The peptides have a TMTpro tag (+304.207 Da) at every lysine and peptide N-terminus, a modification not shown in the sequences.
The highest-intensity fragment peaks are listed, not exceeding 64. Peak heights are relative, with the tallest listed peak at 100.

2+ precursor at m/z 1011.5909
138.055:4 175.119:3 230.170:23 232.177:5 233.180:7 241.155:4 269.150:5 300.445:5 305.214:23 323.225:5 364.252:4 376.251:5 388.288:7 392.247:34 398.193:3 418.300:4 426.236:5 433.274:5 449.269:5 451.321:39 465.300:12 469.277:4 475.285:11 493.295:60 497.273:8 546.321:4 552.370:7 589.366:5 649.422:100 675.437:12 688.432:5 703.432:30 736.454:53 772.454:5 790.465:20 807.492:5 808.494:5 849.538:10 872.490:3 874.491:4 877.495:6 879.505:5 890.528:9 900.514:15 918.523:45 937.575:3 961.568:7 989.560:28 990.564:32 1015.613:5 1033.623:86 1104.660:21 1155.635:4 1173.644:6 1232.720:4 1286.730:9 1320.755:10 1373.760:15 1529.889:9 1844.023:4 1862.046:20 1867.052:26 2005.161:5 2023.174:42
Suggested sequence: STPLSQAPSLSPTK
Match confidence: 99%
Calculated mass: 2021.1654 Da
Matched intensity: 75%
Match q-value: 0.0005
Protein match: Muscular LMNA-interacting protein (MLIP, Q5VWP3)
Residues: 499-512
Assignments:
m/z 305.214: cleaved tag
m/z 364.252: a1
m/z 392.247: b1
m/z 426.236: int. PLSQ
m/z 451.321: y1
m/z 465.300: a2
m/z 475.285: b2-H2O
m/z 493.295: b2
m/z 497.273: int. PLSQA
m/z 552.370: y2
m/z 649.422: y3
m/z 675.437: a4
m/z 703.432: b4
m/z 736.454: y4
m/z 772.454: b5-H2O
m/z 790.465: b5
m/z 849.538: y5
m/z 890.528: a6
m/z 900.514: b6-H2O
m/z 918.523: b6
m/z 961.568: a7
m/z 989.560: b7
m/z 990.564: b7 M+1
m/z 1015.613: y7-H2O
m/z 1033.623: y7
m/z 1104.660: y8
m/z 1155.635: b9-H2O
m/z 1173.644: b9
m/z 1232.720: y9
m/z 1286.730: b10
m/z 1373.760: b11
m/z 1529.889: y12

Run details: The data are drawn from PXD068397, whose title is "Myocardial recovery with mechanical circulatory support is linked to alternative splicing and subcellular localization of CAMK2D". Sample origin: Homo sapiens. Proteolysis was carried out with trypsin. The instrument was Q Exactive HF-X. Fragment m/z values are singly charged equivalents where a charge could be assigned, and as recorded otherwise.